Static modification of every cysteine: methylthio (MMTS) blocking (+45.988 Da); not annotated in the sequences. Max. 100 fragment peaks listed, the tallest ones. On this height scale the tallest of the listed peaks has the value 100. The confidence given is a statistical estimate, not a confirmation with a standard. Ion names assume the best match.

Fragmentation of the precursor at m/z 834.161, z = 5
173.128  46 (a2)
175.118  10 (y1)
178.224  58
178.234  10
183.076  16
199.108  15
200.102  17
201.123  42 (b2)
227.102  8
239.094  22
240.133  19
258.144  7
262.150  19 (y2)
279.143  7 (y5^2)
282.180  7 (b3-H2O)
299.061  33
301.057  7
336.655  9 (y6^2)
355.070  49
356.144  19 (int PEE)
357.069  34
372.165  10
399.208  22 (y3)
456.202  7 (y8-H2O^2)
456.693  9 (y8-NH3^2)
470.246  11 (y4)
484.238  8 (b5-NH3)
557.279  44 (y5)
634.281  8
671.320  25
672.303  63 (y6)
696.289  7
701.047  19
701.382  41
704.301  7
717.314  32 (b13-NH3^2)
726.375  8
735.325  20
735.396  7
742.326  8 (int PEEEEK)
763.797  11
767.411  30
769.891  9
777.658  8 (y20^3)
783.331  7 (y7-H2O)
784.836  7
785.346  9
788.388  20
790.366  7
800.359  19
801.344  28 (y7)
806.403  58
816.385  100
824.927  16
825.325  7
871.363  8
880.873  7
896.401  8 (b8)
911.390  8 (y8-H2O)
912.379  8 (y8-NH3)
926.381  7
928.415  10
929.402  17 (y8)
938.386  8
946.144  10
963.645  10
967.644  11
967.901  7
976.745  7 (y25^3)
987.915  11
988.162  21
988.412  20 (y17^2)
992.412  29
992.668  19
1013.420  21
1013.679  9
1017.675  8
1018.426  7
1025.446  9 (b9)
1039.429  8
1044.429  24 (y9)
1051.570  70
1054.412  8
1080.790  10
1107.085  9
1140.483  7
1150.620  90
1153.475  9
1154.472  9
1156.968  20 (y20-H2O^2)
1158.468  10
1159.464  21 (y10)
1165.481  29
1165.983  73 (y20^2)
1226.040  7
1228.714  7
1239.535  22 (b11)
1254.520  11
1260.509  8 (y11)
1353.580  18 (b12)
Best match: VTVSNEHEEVDNPEEKPEEEEKEEATDDQEN[Deamidated]SAHSR
Assignment confidence: very strong
PTMs: deamidation on N31
Molecular formula: C167H256N48O77
Bond coverage: 18 of 35
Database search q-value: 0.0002
Organism: Mus musculus
Neutral mass: 4165.769 Da
Order taken from the database: V1-T2, V3-E8, V10-D11, P13-K16, P17-E19, E20-A25

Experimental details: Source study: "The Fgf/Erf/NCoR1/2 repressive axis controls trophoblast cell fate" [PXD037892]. Derived from Mus musculus. Experimental condition: strain: TSGFP trophoblast stem cell line; material: trophoblast stem cells; genotype: Tbl1x-3xFlag overexpression; treatment: PD0325901; dose: 3 µM; extract: anti-FLAG co-immunoprecipitation of nuclear extract, on-bead digest; method: Orbitrap Fusion Lumos. The sample was digested using trypsin. The fragmentation method was HCD.